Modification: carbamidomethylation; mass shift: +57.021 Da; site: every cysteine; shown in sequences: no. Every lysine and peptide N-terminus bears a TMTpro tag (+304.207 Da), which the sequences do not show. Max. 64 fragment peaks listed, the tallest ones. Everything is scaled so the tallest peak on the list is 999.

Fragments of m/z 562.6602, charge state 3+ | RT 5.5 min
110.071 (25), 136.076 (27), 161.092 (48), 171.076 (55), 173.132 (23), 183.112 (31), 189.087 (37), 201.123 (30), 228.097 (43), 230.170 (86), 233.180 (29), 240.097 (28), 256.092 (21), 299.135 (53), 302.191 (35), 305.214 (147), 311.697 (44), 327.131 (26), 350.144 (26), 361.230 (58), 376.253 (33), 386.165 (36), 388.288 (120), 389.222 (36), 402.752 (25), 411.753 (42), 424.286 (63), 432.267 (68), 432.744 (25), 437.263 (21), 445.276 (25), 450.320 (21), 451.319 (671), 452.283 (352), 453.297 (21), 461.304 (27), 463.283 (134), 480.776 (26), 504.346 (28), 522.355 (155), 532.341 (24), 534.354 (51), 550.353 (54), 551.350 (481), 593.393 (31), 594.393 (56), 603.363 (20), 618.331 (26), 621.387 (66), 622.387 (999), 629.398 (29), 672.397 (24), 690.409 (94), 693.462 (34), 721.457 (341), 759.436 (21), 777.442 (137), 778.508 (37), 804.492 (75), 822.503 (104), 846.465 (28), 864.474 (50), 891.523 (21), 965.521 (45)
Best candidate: FVAVTSSN(-nh3)AAK
Estimated confidence: medium, 75%
Peak labels:
110.071 25 ?
136.076 27 ?
161.092 48 internal TS-28
171.076 55 internal TS-18
173.132 23 ?
183.112 31 internal VT-18
189.087 37 internal TS
201.123 30 internal VT
228.097 43 ?
230.170 86 ?
233.180 29 ?
240.097 28 internal N(-nh3)AA
256.092 21 internal SN(-nh3)A
299.135 53 ?
302.191 35 ?
305.214 147 whole tag
311.697 44 ?
327.131 26 internal SN(-nh3)AA
350.144 26 ?
361.230 58 ?
376.253 33 ?
386.165 36 ?
388.288 120 ?
389.222 36 y5^2
402.752 25 ?
411.753 42 ?
424.286 63 a1
432.267 68 ?
432.744 25 y6^2
437.263 21 ?
445.276 25 ?
450.320 21 ?
451.319 671 y1
452.283 352 b1
453.297 21 ?
461.304 27 ?
463.283 134 ?
480.776 26 ?
504.346 28 y2-18
522.355 155 y2
532.341 24 ?
534.354 51 ?
550.353 54 ?
551.350 481 b2
593.393 31 y3
594.393 56 a3
603.363 20 ?
618.331 26 ?
621.387 66 ?
622.387 999 b3
629.398 29 ?
672.397 24 y4-18
690.409 94 y4
693.462 34 a4
721.457 341 b4
759.436 21 y5-18
777.442 137 y5
778.508 37 ?
804.492 75 b5-18
822.503 104 b5
846.465 28 y6-18
864.474 50 y6
891.523 21 b6-18
965.521 45 y7

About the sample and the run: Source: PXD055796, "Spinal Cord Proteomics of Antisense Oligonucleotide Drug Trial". Sampled organism(s): Homo sapiens. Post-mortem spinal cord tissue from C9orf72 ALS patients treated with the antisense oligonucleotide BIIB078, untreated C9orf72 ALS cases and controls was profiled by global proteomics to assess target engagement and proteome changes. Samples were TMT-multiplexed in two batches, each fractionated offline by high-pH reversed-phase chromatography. Sample details: run type: fraction series; material: spinal cord tissue; extract: high-pH reversed-phase peptide fraction; fraction: 24. Cleaved with trypsin. Recorded with HCD fragmentation (instrument: Orbitrap Astral).